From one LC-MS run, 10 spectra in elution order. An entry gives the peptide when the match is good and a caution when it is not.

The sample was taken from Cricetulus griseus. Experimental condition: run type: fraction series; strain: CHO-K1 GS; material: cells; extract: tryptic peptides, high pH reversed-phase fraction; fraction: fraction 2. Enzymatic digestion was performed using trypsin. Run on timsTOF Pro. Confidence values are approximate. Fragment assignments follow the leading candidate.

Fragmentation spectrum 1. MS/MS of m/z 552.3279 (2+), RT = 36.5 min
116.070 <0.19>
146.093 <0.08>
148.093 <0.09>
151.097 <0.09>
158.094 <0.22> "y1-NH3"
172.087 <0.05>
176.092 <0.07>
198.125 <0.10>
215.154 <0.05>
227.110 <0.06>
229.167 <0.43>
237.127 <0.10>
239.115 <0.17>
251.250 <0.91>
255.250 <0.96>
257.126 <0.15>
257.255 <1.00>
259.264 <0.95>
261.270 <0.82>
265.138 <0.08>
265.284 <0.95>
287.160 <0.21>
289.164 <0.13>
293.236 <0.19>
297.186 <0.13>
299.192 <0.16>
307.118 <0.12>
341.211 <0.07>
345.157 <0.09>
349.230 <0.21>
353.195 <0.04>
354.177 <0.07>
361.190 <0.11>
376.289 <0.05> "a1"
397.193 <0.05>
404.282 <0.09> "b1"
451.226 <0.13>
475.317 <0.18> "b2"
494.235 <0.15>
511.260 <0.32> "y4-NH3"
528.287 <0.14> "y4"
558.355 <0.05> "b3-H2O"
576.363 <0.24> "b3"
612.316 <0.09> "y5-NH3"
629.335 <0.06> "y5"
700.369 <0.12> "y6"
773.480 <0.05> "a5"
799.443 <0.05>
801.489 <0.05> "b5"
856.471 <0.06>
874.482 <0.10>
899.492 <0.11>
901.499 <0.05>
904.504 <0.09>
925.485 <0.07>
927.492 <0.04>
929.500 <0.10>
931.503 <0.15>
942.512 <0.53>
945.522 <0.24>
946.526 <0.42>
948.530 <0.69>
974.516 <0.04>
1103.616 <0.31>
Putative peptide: [+304.2071]-VATPQQR - 90%
Theoretical neutral mass: 1102.6419 Da
Error: -0.6 ppm
Stretches of unproven order: P4-Q5, Q6-R7

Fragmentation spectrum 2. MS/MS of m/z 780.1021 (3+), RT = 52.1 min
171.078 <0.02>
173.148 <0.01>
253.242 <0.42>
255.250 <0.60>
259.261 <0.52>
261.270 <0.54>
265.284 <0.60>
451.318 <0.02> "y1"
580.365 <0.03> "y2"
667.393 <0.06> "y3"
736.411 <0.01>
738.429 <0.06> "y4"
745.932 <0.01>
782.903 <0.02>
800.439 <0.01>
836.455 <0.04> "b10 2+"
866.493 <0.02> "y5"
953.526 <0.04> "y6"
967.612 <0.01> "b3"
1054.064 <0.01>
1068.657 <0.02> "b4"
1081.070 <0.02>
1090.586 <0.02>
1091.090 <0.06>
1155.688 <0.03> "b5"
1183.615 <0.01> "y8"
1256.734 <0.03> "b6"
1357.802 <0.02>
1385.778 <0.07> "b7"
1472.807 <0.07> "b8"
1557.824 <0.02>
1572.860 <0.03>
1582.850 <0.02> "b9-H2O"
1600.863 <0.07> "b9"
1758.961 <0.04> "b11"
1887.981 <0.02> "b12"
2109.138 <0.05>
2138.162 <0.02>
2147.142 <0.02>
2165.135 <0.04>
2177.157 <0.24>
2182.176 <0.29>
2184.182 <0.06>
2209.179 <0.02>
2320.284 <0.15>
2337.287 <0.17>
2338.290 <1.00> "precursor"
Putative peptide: [+304.2071]-K[+304.2071]TETSTESQASEK[+304.2071] - 90%
Theoretical neutral mass: 2337.2845 Da
Error: -0.0 ppm
Stretches of unproven order: K1-E3

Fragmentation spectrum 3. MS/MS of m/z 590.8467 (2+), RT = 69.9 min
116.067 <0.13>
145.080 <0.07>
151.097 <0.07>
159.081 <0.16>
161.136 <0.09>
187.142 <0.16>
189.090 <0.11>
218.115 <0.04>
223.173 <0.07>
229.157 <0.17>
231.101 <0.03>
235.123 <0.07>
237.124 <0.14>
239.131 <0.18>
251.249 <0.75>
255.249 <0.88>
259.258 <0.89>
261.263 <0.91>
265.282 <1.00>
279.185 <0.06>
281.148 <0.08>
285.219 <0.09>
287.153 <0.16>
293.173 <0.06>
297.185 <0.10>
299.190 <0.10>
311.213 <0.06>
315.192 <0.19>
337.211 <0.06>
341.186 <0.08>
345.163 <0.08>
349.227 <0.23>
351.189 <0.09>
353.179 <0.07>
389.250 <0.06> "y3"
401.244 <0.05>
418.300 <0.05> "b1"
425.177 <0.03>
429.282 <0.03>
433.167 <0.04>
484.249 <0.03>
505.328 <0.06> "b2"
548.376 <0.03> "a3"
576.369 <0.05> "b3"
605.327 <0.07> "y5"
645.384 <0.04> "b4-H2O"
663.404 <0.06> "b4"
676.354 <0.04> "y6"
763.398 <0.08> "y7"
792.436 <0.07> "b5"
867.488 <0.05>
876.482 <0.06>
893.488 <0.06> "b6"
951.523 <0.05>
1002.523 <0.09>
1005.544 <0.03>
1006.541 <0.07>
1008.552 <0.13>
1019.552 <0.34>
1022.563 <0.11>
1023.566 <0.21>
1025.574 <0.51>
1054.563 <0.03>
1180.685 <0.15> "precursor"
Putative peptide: [+304.2071]-LSASETLR - 90%
Theoretical neutral mass: 1179.6784 Da
Error: +0.4 ppm
Stretches of unproven order: L7-R8

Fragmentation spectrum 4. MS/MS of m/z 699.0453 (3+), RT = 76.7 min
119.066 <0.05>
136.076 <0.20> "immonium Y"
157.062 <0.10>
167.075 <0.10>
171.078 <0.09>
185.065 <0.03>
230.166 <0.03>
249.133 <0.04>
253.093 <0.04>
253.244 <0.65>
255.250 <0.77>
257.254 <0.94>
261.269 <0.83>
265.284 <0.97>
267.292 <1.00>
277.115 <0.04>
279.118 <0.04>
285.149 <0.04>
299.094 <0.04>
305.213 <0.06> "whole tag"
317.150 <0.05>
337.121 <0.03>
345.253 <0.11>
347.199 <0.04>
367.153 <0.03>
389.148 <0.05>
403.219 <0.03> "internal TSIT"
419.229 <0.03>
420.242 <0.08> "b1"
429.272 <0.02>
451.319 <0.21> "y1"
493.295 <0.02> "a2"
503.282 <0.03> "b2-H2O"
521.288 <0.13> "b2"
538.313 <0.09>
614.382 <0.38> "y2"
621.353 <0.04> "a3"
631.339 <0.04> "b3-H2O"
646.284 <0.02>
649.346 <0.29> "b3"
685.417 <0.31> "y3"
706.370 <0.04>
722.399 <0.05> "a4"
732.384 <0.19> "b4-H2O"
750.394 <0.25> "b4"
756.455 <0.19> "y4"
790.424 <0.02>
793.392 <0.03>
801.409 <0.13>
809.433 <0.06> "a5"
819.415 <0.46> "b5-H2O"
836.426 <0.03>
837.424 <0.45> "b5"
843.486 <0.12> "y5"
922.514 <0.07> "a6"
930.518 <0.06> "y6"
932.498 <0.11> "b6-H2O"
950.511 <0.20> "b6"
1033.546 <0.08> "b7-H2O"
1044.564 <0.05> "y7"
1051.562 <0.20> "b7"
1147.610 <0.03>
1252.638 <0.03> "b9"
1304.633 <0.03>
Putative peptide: [+304.2071]-DTQTSITNSSAAYK[+304.2071] - 99%
Theoretical neutral mass: 2094.1090 Da
Error: +2.4 ppm
Stretches of unproven order: none

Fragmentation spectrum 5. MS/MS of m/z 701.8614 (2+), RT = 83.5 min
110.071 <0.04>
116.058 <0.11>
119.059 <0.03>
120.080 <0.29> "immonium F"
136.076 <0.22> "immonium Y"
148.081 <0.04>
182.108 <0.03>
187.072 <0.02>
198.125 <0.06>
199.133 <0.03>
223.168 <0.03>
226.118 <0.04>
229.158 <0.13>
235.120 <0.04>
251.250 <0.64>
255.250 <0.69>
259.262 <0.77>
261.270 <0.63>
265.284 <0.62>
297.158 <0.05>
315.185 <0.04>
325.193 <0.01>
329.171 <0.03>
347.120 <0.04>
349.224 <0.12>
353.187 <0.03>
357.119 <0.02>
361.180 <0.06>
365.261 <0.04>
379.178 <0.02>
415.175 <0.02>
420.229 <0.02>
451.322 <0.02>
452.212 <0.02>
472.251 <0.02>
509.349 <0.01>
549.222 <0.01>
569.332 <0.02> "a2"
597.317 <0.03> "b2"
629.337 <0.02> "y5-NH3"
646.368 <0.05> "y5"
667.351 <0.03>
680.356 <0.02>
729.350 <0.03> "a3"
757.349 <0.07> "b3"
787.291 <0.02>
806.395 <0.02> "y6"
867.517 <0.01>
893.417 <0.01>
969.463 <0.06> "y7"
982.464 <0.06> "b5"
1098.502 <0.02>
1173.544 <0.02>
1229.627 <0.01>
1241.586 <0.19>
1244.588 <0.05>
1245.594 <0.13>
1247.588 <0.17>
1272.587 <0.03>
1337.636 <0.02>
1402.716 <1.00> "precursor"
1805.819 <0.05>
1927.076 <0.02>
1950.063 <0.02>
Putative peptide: [+304.2071]-EYC[+57.0215]PQVFR - 90%
Theoretical neutral mass: 1401.7036 Da
Error: +3.3 ppm
Stretches of unproven order: P4-Q5, V6-R8

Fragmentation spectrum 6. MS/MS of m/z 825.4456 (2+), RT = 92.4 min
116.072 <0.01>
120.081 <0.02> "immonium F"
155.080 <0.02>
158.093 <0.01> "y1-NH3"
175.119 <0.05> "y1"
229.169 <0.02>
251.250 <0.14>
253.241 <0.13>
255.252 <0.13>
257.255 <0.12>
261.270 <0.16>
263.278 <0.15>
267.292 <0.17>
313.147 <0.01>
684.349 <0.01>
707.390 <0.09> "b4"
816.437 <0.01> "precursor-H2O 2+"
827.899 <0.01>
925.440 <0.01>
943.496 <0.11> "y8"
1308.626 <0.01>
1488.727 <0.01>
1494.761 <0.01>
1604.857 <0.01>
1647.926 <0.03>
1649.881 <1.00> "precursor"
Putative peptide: [+304.2071]-VTSDPQPGFLER - 60%

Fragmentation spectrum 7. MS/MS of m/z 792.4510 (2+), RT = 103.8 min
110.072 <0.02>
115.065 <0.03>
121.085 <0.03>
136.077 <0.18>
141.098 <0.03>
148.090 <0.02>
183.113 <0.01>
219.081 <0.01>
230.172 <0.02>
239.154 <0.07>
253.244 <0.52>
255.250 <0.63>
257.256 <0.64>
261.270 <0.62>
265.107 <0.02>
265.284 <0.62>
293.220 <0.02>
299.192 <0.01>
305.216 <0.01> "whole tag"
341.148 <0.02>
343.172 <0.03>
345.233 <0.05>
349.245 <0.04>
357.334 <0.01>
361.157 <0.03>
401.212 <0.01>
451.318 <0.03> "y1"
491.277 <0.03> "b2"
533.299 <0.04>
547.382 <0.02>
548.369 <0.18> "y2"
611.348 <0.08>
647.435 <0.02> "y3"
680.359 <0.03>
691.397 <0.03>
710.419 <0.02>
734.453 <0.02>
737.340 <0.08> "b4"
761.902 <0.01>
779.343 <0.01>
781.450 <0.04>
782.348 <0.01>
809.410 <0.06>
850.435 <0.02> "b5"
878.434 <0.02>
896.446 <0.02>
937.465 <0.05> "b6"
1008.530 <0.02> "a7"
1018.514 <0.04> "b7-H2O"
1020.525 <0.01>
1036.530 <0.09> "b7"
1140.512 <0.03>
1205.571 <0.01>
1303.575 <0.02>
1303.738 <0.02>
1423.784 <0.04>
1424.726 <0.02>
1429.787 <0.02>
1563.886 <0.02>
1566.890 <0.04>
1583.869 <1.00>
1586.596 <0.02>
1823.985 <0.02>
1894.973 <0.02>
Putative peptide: [+304.2071]-ADMDISVPK[+304.2071] - 90%
Theoretical neutral mass: 1582.8886 Da
Error: -0.7 ppm
Stretches of unproven order: A1-D2, M3-D4
Probable co-eluting peptide: [+304.2071]-NNFESEDYC[+57.0215]MAVC[+57.0215]K[+304.2071] (3+), giving b2 533.299 | y2 611.348 | y3 710.419 | y4 781.450 | b4 809.410 | b5 896.446 | b7 1140.512 | b8 1303.575

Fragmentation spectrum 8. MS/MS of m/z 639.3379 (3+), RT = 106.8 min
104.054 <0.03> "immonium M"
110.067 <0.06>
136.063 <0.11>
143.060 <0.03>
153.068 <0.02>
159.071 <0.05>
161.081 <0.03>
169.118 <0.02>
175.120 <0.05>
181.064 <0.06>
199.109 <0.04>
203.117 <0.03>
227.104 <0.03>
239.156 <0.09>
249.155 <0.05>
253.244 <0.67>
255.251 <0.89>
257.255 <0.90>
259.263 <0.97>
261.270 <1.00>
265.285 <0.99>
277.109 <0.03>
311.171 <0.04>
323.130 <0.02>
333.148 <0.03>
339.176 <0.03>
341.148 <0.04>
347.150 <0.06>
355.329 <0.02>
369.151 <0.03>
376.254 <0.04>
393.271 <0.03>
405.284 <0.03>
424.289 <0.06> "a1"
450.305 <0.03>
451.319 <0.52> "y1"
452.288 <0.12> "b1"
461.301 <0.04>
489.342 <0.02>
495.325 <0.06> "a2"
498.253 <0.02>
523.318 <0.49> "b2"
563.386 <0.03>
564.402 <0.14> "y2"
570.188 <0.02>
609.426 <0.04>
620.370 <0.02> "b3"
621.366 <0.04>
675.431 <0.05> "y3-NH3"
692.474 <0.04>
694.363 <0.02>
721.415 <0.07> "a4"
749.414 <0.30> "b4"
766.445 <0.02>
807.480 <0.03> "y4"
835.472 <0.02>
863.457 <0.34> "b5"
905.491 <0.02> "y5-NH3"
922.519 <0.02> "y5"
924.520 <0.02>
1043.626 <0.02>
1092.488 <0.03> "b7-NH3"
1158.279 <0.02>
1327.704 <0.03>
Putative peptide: [+304.2071]-FAPENMDDQIK[+304.2071] - 99%
Theoretical neutral mass: 1915.0006 Da
Error: -4.6 ppm
Stretches of unproven order: D8-Q9

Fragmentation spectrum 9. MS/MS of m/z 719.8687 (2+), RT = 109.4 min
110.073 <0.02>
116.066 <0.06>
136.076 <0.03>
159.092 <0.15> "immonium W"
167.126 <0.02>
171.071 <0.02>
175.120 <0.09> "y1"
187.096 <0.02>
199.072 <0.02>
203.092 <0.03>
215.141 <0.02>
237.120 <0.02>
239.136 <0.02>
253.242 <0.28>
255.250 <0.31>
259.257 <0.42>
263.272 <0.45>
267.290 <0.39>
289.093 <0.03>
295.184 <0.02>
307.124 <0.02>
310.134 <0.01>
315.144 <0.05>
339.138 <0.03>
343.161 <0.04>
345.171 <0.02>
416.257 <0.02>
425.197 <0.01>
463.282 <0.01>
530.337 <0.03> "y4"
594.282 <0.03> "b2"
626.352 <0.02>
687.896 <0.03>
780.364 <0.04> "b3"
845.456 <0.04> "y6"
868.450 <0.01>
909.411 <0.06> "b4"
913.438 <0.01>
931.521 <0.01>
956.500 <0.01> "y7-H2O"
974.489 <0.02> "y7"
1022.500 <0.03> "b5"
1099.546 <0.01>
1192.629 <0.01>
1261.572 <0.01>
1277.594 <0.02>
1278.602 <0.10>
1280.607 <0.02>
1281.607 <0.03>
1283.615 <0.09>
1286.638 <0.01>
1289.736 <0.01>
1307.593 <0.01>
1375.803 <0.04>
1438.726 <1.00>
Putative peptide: [+304.2071]-C[+57.0215]EWELLER - 90%
Theoretical neutral mass: 1437.7247 Da
Error: -1.3 ppm
Stretches of unproven order: L6-E7

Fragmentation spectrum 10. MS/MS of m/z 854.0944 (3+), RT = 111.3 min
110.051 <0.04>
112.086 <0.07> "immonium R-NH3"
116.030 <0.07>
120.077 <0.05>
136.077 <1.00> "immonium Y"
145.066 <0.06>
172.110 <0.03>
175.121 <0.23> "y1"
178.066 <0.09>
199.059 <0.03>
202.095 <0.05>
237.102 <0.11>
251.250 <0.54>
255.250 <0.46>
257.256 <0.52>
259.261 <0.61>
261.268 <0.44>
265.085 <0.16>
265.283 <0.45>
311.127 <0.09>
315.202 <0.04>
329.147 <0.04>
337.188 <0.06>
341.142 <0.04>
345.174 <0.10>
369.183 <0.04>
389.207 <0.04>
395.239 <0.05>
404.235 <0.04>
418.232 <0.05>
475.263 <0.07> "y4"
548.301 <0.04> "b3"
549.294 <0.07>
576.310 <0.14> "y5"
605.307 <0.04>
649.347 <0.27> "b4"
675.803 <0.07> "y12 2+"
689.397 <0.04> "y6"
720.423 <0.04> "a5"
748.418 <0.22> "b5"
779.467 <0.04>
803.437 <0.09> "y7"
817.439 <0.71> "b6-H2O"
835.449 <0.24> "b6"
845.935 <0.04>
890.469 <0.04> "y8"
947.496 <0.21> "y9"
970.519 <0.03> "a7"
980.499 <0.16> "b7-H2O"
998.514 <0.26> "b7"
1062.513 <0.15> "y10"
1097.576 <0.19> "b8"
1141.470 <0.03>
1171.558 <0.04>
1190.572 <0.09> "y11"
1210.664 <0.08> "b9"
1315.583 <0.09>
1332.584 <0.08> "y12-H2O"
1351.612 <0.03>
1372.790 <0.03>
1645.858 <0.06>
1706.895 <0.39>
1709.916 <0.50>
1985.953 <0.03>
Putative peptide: [+304.2071]-AGDTVSYVIC[+57.0215]QDGSNLTATQR - 99%
Theoretical neutral mass: 2559.2560 Da
Error: +2.1 ppm
Stretches of unproven order: A1-D3, A18-Q20